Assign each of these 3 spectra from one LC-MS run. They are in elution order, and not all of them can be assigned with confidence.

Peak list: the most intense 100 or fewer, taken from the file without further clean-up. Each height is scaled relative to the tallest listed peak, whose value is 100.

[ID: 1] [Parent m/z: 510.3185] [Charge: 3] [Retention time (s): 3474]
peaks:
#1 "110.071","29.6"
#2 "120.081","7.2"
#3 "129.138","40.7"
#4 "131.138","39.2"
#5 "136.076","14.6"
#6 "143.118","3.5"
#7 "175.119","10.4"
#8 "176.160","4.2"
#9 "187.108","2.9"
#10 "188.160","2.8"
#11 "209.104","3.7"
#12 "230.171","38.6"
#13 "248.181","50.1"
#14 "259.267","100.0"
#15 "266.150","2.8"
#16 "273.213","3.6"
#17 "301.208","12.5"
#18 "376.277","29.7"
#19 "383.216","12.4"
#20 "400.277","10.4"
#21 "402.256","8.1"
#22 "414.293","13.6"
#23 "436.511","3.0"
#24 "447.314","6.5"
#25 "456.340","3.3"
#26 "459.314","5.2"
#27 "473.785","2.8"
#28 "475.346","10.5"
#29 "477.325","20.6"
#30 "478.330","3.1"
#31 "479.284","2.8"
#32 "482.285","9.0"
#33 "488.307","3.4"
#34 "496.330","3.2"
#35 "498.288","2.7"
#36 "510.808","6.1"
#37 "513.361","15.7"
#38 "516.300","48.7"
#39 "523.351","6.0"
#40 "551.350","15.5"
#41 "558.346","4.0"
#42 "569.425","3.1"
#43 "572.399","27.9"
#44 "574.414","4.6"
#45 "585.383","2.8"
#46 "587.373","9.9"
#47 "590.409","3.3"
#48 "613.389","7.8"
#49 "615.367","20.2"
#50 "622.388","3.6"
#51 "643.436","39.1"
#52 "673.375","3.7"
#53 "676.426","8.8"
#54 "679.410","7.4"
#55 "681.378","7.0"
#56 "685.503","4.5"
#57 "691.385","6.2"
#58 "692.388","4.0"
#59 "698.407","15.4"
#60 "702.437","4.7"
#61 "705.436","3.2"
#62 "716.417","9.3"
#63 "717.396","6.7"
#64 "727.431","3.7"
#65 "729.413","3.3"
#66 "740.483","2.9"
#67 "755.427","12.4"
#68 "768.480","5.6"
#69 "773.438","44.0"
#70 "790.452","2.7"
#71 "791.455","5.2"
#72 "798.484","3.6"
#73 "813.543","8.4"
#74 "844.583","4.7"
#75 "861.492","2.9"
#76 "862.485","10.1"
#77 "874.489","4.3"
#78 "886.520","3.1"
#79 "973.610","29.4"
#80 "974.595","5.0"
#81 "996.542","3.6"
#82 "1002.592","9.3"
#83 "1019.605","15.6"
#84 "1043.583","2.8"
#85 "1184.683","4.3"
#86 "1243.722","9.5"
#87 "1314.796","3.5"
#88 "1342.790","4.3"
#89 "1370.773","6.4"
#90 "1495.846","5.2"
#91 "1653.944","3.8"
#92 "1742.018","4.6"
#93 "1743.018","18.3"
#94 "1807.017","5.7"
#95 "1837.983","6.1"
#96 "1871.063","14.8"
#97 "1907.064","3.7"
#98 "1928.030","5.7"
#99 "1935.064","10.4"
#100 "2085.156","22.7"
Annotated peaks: none made
Candidate peptides: none found

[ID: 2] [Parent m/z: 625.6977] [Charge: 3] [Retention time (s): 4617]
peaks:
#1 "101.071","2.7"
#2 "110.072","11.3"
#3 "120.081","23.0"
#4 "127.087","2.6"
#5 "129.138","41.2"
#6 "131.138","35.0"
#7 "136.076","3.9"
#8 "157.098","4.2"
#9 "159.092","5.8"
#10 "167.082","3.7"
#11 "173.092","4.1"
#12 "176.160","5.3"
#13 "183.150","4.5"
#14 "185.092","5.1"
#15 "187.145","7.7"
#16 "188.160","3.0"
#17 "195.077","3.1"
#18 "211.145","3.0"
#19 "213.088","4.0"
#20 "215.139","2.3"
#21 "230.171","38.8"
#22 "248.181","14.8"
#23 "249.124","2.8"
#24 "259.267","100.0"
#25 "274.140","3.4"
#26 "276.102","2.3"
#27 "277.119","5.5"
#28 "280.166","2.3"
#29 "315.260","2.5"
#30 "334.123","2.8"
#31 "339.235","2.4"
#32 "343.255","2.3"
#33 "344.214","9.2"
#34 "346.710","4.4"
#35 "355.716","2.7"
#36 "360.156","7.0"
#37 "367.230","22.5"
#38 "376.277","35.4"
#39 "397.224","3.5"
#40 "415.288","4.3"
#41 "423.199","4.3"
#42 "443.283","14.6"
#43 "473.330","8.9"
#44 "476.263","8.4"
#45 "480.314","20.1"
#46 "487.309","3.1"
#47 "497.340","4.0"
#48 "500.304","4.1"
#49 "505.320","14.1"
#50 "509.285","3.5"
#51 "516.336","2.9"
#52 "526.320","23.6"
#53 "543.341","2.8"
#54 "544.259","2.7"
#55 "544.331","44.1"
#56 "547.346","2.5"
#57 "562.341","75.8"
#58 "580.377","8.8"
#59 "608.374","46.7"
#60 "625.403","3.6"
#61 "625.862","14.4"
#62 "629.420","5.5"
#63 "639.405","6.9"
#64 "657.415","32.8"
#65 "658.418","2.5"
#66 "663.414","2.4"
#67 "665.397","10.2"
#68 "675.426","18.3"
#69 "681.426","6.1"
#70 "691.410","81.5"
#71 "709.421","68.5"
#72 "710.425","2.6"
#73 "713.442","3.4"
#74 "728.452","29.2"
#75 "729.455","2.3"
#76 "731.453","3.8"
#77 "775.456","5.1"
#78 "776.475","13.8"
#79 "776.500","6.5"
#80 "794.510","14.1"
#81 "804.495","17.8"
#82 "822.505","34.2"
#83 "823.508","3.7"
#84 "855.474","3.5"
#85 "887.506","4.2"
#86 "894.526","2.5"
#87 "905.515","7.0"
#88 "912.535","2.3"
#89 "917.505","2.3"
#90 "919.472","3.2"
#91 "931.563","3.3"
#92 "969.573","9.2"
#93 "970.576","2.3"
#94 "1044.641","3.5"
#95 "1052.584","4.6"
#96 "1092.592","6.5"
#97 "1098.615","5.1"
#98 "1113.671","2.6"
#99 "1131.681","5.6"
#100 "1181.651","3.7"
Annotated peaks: 376.277 [y1]; 505.320 [y2]; 562.341 [y3]; 675.426 [y4]; 776.475 [y5]; 905.515 [y6]; 1052.584 [y7]; 367.230 [b1]; 480.314 [b2]; 608.374 [b3]; 709.421 [b4]; 822.505 [b5]; 969.573 [b6]; 1098.615 [b7]; 487.309 [y2-H2O]; 544.331 [y3-H2O]; 657.415 [y4-H2O]; 887.506 [y6-H2O]; 691.410 [b4-H2O]; 804.495 [b5-H2O]; 1181.651 [b8-H2O]; 339.235 [a1]; 580.377 [a3]; 681.426 [a4]; 794.510 [a5]; 187.145 [int TL-CO]; 215.139 [int TL]; 249.124 [int FE-CO]; 277.119 [int FE]; 101.071 [imm Q]; 110.072 [imm H]; 120.081 [imm F]; 230.171 [cleaved tag]; 129.138 [reporter ion]; 131.138 [reporter ion]; 658.418 [y4-H2O M+1]; 710.425 [b4 M+1]; 823.508 [b5 M+1]; 970.576 [b6 M+1]
Candidate peptides: {"[TMT6plex]-HLQTLFETLGEK[TMT6plex] at M+1": "99%"}
Cleavages seen: 11 of 11

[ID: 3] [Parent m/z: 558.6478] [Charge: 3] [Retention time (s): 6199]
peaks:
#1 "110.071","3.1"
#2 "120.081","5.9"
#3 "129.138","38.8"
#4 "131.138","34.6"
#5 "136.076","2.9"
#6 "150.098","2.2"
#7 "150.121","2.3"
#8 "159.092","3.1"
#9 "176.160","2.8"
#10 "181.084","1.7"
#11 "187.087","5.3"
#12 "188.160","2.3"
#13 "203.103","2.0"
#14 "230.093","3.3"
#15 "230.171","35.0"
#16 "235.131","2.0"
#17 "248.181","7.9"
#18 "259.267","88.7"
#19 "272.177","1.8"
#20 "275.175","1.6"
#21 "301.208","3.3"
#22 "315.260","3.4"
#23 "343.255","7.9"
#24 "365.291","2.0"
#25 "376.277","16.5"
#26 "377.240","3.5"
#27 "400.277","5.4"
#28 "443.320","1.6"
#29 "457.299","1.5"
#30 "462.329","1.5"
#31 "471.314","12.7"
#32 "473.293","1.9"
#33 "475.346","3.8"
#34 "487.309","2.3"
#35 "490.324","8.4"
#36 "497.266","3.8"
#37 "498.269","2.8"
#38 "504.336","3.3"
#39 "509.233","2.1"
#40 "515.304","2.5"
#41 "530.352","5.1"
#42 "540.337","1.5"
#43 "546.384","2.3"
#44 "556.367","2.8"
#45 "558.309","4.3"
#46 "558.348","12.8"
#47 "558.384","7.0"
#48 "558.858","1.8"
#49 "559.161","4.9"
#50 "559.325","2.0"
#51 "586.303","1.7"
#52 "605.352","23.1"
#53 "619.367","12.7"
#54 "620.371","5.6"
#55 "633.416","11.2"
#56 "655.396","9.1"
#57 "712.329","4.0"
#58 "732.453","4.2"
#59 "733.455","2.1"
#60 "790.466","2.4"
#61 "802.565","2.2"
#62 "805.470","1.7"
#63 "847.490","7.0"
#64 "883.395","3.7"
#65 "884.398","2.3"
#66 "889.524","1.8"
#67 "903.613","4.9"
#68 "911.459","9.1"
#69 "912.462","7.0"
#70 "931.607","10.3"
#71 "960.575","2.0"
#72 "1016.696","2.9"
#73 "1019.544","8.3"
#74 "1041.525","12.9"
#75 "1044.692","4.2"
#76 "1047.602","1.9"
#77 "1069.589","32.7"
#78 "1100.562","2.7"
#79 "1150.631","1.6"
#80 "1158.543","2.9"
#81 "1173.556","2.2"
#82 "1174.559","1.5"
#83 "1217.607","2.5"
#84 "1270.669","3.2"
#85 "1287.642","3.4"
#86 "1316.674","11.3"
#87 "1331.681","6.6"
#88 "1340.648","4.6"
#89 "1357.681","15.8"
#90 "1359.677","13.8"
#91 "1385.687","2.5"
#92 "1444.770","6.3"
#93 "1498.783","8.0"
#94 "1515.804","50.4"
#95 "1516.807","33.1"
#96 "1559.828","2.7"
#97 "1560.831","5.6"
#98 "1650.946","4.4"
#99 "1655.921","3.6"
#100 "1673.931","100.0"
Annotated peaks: 376.277 [y1]; 475.346 [y2]; 546.384 [y3]; 633.416 [y4]; 1069.589 [y7]; 1331.681 [y9]; 343.255 [b1]; 490.324 [b2]; 605.352 [b3]; 1041.525 [b6]; 315.260 [a1]; 462.329 [a2]; 1673.931 [parent]; 120.081 [imm F]; 159.092 [imm W]; 230.171 [cleaved tag]; 129.138 [reporter ion]; 131.138 [reporter ion]
Candidate peptides: {"[TMT6plex]-LFDWIDSAVK[TMT6plex] and a sodium ion in place of a proton (+21.982 Da), position not fixed by the fragments": "90%"}

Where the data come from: In terms of species, the sample is from Bacillus subtilis PY79. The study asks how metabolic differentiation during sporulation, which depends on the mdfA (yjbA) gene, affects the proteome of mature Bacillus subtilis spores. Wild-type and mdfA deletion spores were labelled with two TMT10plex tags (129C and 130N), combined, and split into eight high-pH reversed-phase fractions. Conditions of this sample: strain: PY79; material: mature spores; extract: high pH reversed-phase peptide fraction; fraction: 6. Protein cleavage by trypsin. Analysis was carried out on Orbitrap Fusion.